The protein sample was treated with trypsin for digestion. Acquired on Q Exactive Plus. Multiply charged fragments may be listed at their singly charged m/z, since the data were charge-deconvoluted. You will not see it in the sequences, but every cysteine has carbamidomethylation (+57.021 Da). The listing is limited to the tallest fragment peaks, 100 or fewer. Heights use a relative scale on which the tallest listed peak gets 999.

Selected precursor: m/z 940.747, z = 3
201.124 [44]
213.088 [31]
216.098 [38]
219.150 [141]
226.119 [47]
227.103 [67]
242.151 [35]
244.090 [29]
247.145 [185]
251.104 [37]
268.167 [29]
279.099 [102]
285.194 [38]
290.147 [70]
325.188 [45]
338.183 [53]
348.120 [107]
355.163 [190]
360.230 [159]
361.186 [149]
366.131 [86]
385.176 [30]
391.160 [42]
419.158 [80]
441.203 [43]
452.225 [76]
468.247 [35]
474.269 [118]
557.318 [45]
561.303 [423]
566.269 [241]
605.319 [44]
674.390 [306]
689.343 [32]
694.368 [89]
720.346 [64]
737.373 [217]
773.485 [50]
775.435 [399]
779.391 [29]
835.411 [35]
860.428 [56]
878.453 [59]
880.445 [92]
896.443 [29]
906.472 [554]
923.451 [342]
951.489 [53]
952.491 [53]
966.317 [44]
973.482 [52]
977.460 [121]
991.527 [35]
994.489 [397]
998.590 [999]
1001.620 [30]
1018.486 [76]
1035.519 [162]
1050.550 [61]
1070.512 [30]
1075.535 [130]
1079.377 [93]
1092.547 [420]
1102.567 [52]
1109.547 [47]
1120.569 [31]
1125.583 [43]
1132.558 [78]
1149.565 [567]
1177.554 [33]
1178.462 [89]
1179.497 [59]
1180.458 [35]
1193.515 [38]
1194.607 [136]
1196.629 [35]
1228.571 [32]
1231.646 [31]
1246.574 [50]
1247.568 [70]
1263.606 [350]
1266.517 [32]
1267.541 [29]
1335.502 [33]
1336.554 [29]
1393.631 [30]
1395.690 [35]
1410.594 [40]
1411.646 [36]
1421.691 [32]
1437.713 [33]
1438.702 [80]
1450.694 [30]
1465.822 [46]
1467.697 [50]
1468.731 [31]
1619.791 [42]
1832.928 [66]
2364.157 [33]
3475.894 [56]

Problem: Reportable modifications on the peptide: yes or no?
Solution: Negative.

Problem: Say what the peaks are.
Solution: y(2) +DR = 290.15, y(3) +A = 361.19, y(4) +L = 474.27, y(5) +S = 561.30, y(6) +L = 674.39, y(7) +T = 775.44, y(8) +M = 906.47, y(9) +E = 1035.52, y(10) +G = 1092.55, y(11) +G = 1149.57, y(12) +N = 1263.61, y(14) +GF = 1467.70, b(2) +FV = 247.15, b(3) +L = 360.23, b(5) +MN = 605.32, b(7) +TE = 835.41, b(10) +DQD = 1193.52, y(9)-NH3 = 1018.49, y(12)-NH3 = 1246.57, b(6)-NH3 = 689.34, a(2) = 219.15, internal-LS = 201.12, internal-NT = 216.10, y(12)-NH3 isotope = 1247.57

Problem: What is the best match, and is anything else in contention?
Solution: FVLMNTEDQDCGFNGGEMTLSLADR
Assignment confidence: 99%
Other candidates: none found

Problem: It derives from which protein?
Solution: Valine--tRNA ligase (valS, A0A6S5K101), residues 651 to 675.